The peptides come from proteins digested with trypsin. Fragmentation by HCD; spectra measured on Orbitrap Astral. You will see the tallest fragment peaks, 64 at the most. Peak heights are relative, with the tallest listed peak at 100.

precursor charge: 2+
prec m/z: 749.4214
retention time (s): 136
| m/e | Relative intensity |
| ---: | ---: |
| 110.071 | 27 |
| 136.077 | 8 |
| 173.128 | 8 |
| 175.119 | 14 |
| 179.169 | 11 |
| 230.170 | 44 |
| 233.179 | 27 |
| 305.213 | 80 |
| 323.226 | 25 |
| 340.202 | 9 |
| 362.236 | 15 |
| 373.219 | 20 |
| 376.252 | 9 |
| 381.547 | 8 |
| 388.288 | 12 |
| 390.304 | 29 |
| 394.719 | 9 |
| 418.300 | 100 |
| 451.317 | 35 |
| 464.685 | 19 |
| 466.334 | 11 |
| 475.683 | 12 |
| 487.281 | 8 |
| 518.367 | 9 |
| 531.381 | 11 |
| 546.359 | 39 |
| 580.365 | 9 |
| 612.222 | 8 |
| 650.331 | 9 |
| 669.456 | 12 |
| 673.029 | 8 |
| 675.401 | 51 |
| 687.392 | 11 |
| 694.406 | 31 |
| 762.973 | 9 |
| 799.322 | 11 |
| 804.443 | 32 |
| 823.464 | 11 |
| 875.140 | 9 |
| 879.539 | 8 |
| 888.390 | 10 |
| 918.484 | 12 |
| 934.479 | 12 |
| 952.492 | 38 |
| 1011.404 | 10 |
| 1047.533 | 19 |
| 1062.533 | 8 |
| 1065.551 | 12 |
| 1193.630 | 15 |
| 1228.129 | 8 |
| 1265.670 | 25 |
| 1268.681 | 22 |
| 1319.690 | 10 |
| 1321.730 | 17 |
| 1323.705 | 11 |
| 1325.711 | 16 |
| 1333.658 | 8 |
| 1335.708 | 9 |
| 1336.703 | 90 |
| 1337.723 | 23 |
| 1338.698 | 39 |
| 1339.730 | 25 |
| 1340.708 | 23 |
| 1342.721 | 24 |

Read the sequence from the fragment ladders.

For the precursor at m/z 749.4214 in charge state 2+, the neutral mass is 1496.828 Da.

Series: y; read from: C-terminus; start: water plus a proton (19.018):
y1 451.317: +432.299 = K(+304.21)
y2 580.365: +129.048 = E
y3 694.406: +114.041 = N
y5 952.492: +258.086 = a mass that would fit E + E
From the final y ion to the full peptide (MH+): 545.34 = a gap, perhaps L/I + Q, after taking off the terminal +304.21

b series, N-terminal residue first, counted from a proton (1.007):
b1 418.300: +417.293 = L/I with the terminal +304.21
b2 546.359: +128.059 = Q
b3 675.401: +129.042 = E
b4 804.443: +129.042 = E
b5 918.484: +114.041 = N
b6 1047.533: +129.049 = E
Spacing between the final b ion and MH+ minus water: 432.29 = K(+304.21)

Peptide: (tmtpro)-LQEENEK(tmtpro) | calculated mass: 1496.833 Da. Caveat: nothing in these steps tells L from I.

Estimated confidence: 99%
Ions assigned:
m/z 418.30: b1+
m/z 305.21: intact tag
m/z 675.40: b3+
m/z 546.36: b2+
m/z 952.49: y5+
m/z 451.32: y1+
m/z 804.44: b4+
m/z 694.41: y3+
m/z 390.30: a1+
m/z 1047.53: b6+
m/z 934.48: y5-H2O+
m/z 918.48: b5+
m/z 580.37: y2+
m/z 518.37: a2+
m/z 1062.53: y6-H2O+